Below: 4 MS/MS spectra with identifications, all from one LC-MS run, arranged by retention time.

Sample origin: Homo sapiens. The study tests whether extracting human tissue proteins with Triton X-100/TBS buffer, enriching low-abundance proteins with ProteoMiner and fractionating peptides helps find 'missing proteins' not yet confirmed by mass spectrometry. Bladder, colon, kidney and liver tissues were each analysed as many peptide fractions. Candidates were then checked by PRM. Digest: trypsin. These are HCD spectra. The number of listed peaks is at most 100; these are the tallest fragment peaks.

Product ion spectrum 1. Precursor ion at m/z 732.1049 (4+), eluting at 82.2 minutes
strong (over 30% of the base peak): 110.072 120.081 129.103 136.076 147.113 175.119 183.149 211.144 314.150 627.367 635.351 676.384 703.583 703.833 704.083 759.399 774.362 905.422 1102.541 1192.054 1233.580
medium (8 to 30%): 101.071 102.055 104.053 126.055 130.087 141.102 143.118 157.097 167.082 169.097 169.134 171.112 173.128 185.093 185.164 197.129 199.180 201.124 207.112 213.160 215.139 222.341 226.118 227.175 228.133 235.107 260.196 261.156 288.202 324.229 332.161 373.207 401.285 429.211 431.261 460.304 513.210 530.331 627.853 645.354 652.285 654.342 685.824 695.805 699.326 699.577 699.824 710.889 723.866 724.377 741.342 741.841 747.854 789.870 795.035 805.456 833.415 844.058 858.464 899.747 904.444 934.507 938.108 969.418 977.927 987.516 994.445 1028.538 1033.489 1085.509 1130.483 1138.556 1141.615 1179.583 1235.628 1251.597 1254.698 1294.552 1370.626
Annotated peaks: y1+ +R 175.119 | y2+ +I 288.202 | y3+ +L 401.285 | y4+ +E 530.331 | y5+ +D 645.354 | y6+ +N 759.399 | y7+ +V 858.464 | y8+ +E 987.516 | y9+ +D 1102.541 | y10+ +M 1233.580 | y11+ +H 1370.626 | y11++ 685.824 | y20++ 1192.054 | y20+++ 795.035 | y21+++ +F 844.058 | y23+++ +PS 905.422 | y24++++ +P 703.583 | b2+ +LP 211.144 | y9-NH3+ 1085.509 | y12-NH3++ 741.342 | a2+ 183.149 | internal-PSF-H2O 314.150 | internal-PSF 332.161 | internal-PPSF 429.211 | Q immonium 101.071 | E immonium 102.055 | M immonium 104.053 | H immonium 110.072 | F immonium 120.081 | y24++++ isotope 703.833 | y24++++ 2nd isotope 704.083 | y12-NH3++ isotope 741.841
Assignment: LPPSFPGNKDELMQHMDEVNDELIR with an M+1 precursor
Est. probability: 0.90
Could also be: none
Mods: none | Elemental formula: C126H198N34O42S2 | Calculated mass: 2923.3844 Da | Intensity explained: 45% | Organism: Homo sapiens | Observed mass: 2924.390 Da (M+1 peak)

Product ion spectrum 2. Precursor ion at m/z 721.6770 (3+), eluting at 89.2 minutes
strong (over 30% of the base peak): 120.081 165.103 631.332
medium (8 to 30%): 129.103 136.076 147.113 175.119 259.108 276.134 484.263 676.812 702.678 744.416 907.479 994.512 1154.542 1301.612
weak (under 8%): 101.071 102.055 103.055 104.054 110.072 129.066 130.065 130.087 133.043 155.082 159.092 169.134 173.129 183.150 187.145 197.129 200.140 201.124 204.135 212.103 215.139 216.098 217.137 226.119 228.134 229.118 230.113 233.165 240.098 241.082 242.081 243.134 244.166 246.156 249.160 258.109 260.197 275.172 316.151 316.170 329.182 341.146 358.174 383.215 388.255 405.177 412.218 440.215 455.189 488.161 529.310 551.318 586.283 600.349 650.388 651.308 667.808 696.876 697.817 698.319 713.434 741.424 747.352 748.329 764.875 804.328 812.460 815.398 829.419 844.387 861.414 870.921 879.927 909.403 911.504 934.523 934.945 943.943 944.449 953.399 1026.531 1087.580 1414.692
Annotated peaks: y1+ +R 175.119 | y2+ +A 246.156 | y3+ +H 383.215 | y4+ +T 484.263 | y5+ +F 631.332 | y5++ 316.170 | y6+ +I 744.416 | y7+ +Y 907.479 | y8+ +S 994.512 | y9+ +C[+57.0215] 1154.542 | y10+ +F 1301.612 | y10++ 651.308 | y11+ +I 1414.692 | y12++ +N 764.875 | y13++ +T 815.398 | y15++ +EQ 943.943 | b2+ +FQ 276.134 | b3+ +E 405.177 | b6+ +QTN 748.329 | b7+ +I 861.414 | y15-H2O++ 934.945 | b2-NH3+ 259.108 | b7-NH3+ 844.387 | internal-NI-CO 200.140 | internal-QT-H2O 212.103 | internal-TN 216.098 | internal-NI 228.134 | internal-QT 230.113 | internal-QE-H2O 240.098 | internal-QE 258.109 | internal-TNI 329.182 | Q immonium 101.071 | E immonium 102.055 | H immonium 110.072 | F immonium 120.081 | C(cam) immonium 133.043 | Y immonium 136.076 | y15++ isotope 944.449
Assignment: FQEQTNIFC[+57.0215]SYIFTHAR with an M+1 precursor
Est. probability: 0.90
Could also be: none
Mods: carbamidomethylation on C9 | Elemental formula: C98H140N26O28S | Calculated mass: 2161.0051 Da | Intensity explained: 59% | Organism: Homo sapiens | Observed mass: 2162.009 Da (M+1 peak)

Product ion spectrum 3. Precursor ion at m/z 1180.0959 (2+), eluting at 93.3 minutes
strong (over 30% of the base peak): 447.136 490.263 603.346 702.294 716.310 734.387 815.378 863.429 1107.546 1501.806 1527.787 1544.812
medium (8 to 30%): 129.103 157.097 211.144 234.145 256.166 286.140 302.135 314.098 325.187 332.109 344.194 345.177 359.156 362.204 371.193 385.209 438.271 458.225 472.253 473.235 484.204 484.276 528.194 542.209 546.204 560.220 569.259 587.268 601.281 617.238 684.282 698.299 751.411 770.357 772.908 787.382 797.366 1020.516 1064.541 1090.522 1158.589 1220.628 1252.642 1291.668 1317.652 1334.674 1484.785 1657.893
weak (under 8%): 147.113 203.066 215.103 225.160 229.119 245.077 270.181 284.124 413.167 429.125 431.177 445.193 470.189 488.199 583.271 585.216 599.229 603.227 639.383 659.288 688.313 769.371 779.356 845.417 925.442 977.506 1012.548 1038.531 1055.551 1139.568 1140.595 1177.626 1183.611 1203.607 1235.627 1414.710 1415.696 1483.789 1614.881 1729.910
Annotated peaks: y1+ +K 147.113 | y2+ +S 234.145 | y3+ +Q 362.204 | y4+ +Q 490.263 | y5+ +L 603.346 | y6+ +M 734.387 | y7+ +E 863.429 | y8+ +R[+0.9840] 1020.516 | y9+ +S 1107.546 | y10+ +I 1220.628 | y11+ +N 1334.674 | y13+ +PL 1544.812 | y13++ 772.908 | y14+ +L 1657.893 | b2+ +GV 157.097 | b3+ +V 256.166 | b4+ +D 371.193 | b5+ +S 458.225 | b6+ +E 587.268 | b7+ +D 702.294 | b8+ +L 815.378 | b11+ +PLN 1139.568 | b12+ +I 1252.642 | y3-H2O+ 344.194 | y3-NH3+ 345.177 | y4-H2O+ 472.253 | y4-NH3+ 473.235 | y7-H2O+ 845.417 | y9-NH3+ 1090.522 | y10-NH3+ 1203.607 | y11-NH3+ 1317.652 | y13-NH3+ 1527.787 | b6-H2O+ 569.259 | b7-H2O+ 684.282 | b8-H2O+ 797.366 | b12-NH3+ 1235.627 | a2+ 129.103 | a8+ 787.382 | internal-DS 203.066 | internal-LP 211.144 | internal-VD 215.103 | internal-DL 229.119 | internal-ED 245.077 | internal-VDS-H2O 284.124 | internal-VDS 302.135 | internal-DSE-H2O 314.098 | internal-PLN 325.187 | internal-DSE 332.109 | internal-VDSE 431.177 | internal-LPLN 438.271 | internal-SEDL 445.193 | internal-DSED 447.136
Assignment: GVVDSEDLPLNISR[+0.9840]EMLQQSK
Est. probability: 0.99
Could also be: none
Mods: citrullination on R14 | Elemental formula: C99H167N27O37S | Calculated mass: 2358.1737 Da | Intensity explained: 64% | Observed mass: 2358.177 Da

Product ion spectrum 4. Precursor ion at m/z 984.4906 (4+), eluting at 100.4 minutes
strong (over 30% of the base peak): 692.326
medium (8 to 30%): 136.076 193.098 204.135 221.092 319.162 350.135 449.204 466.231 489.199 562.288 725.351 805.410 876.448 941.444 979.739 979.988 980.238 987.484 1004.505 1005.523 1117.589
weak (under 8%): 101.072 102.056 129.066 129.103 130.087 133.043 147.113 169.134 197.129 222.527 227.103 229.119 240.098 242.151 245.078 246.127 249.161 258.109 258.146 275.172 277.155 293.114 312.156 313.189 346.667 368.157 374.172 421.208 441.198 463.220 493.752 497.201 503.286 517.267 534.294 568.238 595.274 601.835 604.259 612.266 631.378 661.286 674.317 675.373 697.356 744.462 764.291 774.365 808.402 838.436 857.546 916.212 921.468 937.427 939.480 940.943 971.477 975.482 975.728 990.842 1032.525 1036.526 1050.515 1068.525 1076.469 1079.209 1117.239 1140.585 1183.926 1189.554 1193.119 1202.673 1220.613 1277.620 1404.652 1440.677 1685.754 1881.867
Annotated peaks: y1+ +K 147.113 | y2+ +Q 275.172 | y4+ +VE 503.286 | y5+ +K 631.378 | y6+ +L 744.462 | y7+ +I 857.546 | y10+ +SEE 1202.673 | y10++ 601.835 | y20++ 1193.119 | y21+++ +Q 838.436 | y27+++ 1079.209 | y29+++ +AI 1140.585 | b2+ +EQ 258.109 | y1-H2O+ 129.103 | y1-NH3+ 130.087 | y2-NH3+ 258.146 | b2-H2O+ 240.098 | b3-H2O+ 368.157 | b4-H2O+ 497.201 | b5-H2O+ 568.238 | a1+ 102.056 | p-H2O++++ 979.739 | p-NH3++++ 979.988 | Q immonium 101.072 | p-NH3++++ isotope 980.238
Assignment: EQQEAIEHIDEVQNEIDRLNEQASEEILKVEQK with an M+1 precursor
Est. probability: 0.90
Could also be: none
Mods: none | Elemental formula: C165H269N47O64 | Calculated mass: 3932.9239 Da | Intensity explained: 21% | Organism: Homo sapiens | Observed mass: 3933.933 Da (M+1 peak)